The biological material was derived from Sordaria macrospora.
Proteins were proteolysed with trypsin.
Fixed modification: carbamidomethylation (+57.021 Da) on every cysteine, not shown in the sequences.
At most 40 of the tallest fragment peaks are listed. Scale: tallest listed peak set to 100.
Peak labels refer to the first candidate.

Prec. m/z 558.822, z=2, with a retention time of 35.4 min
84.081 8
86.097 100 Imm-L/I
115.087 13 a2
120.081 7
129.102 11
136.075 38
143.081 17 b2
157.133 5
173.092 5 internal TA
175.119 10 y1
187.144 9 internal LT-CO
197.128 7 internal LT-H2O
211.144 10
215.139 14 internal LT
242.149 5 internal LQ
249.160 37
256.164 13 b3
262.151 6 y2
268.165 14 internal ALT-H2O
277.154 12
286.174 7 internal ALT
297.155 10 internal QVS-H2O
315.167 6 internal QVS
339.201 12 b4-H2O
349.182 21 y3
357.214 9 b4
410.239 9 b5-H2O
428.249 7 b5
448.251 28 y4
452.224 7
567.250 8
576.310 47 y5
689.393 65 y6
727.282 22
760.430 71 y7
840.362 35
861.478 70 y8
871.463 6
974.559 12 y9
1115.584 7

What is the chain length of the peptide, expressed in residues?
Residue count: 11.

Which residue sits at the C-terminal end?
R, arginine.

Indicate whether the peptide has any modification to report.
No.

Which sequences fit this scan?
AALTALQVSSR, probability 99%

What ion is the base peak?
That's Imm-L/I at m/z 86.097, in other words the immonium ion of leucine or isoleucine.

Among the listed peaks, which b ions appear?
b2, b3, b4 and b5.

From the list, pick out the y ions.
y1, y2, y3, y4, y5, y6, y7, y8 and y9.